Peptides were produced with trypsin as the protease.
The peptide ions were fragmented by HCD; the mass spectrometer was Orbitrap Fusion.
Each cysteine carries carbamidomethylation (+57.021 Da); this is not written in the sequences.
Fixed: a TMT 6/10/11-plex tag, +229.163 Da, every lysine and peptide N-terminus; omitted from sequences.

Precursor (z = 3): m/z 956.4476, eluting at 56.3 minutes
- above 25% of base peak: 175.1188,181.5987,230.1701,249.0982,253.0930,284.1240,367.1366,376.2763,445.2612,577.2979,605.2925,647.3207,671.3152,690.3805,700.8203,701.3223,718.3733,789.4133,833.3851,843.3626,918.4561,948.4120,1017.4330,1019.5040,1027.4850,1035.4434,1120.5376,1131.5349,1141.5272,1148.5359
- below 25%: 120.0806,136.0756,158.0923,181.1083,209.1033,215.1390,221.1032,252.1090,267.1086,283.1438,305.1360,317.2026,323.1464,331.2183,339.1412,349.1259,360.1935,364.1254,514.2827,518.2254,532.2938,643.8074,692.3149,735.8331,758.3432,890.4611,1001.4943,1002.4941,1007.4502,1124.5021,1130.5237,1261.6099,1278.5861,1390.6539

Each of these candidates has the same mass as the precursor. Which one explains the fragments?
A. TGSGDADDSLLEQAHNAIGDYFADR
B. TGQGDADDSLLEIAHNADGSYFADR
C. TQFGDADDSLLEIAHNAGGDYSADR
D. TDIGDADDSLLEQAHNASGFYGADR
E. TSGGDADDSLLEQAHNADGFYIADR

A. Counting the matched b and y ions gives 15 for A, 4 for B, 2 for C, 2 for D and 13 for E.

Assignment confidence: very strong
Ions assigned: 120.0806 -> imm(F) | 136.0756 -> imm(Y) | 158.0923 -> y1-NH3 | 175.1188 -> y1 | 181.1083 -> int AH-CO | 209.1033 -> int AH | 230.1701 -> intact tag | 252.1090 -> int HN | 323.1464 -> int AHN | 331.2183 -> b1 | 514.2827 -> b4-H2O | 532.2938 -> b4 | 647.3207 -> b5 | 671.3152 -> y5 | 833.3851 -> b7 | 843.3626 -> y7 | 948.4120 -> b8 | 1007.4502 -> a9 | 1017.4330 -> b9-H2O | 1027.4850 -> y9 | 1035.4434 -> b9 | 1120.5376 -> a10 | 1124.5021 -> y10-NH3 | 1130.5237 -> b10-H2O | 1131.5349 -> b10-H2O iso1 | 1141.5272 -> y10 | 1148.5359 -> b10 | 1261.6099 -> b11 | 1278.5861 -> y11 | 1390.6539 -> b12